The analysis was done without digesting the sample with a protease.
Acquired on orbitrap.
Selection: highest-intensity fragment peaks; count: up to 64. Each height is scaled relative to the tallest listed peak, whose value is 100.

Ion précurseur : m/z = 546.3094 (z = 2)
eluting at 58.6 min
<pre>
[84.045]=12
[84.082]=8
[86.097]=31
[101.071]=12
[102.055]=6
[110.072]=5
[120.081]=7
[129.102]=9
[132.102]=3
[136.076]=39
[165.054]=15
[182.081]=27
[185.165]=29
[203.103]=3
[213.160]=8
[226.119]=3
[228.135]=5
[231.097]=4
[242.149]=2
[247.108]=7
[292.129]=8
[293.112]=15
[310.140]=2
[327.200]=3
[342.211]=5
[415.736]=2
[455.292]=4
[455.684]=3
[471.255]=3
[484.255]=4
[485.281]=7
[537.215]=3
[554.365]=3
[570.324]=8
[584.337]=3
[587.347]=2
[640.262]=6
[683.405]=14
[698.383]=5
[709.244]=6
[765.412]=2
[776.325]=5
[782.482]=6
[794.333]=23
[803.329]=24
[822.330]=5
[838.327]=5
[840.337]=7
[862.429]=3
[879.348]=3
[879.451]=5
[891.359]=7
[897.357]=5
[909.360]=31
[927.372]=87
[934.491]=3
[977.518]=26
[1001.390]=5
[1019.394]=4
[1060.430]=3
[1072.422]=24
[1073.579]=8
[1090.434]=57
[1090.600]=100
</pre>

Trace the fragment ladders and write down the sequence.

With m/z 546.3094 and charge 2+, the precursor has a neutral mass of 1090.604 Da.

y ions: C-terminus first, starting mass water plus a proton (19.018):
y1 182.081: +163.063 = Y
y2 310.140: +128.059 = Q
y 765.412: +455.272 = a gap, left open
y 879.451: +114.039 = N
Remaining mass between the last y ion and MH+: 212.16 = perhaps L/I + V (order unknown)

We read the b series from the N-terminus, starting from a proton (1.007):
b2 213.160: +212.153 = perhaps L/I + V (order unknown)
b3 327.200: +114.040 = N
b4 455.292: +128.092 = K
b5 554.365: +99.073 = V
b6 683.405: +129.040 = E
b7 782.482: +99.077 = V
Last b ion to MH+ minus water: 291.12 = perhaps Q + Y (order unknown)

These steps get as far as <gap 212.153>NKVEVQY, leaving the gaps open.

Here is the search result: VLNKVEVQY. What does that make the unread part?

212.153 = VL (calculated 212.152)
Total: 1090.602 Da calculated, 1090.604 Da from the precursor.

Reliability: secure
Explained peaks:
imm. E-H2O	84.05
imm. K-NH3	84.08
imm. L/I	86.10
imm. Q	101.07
imm. E	102.06
imm. Y	136.08
y1	182.08
a2	185.17
b2	213.16
y2-H2O	292.13
y2-NH3	293.11
y2	310.14
b3	327.20
b6++	342.21
b4	455.29
internal NKVE	471.26
b5	554.37
b6	683.41
y6	765.41
b7	782.48
y7-NH3	862.43
y7	879.45